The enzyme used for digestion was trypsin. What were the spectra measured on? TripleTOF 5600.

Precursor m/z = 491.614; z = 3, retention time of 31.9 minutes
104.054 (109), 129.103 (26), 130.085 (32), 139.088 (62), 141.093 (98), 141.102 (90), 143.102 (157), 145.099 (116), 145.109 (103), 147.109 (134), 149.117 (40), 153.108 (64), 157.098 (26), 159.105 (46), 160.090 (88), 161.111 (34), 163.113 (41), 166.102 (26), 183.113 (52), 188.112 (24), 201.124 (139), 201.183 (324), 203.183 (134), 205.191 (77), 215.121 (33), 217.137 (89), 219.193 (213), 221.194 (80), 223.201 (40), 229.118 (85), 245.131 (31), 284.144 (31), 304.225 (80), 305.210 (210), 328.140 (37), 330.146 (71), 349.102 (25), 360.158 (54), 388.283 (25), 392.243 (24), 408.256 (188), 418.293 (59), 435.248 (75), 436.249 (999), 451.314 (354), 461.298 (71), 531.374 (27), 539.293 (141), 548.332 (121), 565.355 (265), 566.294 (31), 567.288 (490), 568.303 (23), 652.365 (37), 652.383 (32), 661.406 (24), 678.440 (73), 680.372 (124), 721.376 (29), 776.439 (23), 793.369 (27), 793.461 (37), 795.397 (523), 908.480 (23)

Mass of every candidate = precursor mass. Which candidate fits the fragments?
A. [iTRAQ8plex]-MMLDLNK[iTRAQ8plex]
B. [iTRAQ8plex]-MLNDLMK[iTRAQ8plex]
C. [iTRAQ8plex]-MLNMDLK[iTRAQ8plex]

A, sequence [iTRAQ8plex]-MMLDLNK[iTRAQ8plex]. Ion matches (b and y): 9 for A, 2 for B and 2 for C.

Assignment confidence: 0.99
Ions assigned: 451.314 [y1], 565.355 [y2], 678.440 [y3], 793.461 [y4], 436.249 [b1], 567.288 [b2], 680.372 [b3], 795.397 [b4], 908.480 [b5], 548.332 [y2-NH3], 661.406 [y3-NH3], 776.439 [y4-NH3], 408.256 [a1], 539.293 [a2], 652.383 [a3], 229.118 [internal-LD], 245.131 [internal-ML], 360.158 [internal-MLD], 104.054 [immonium M], 305.210 [cleaved tag]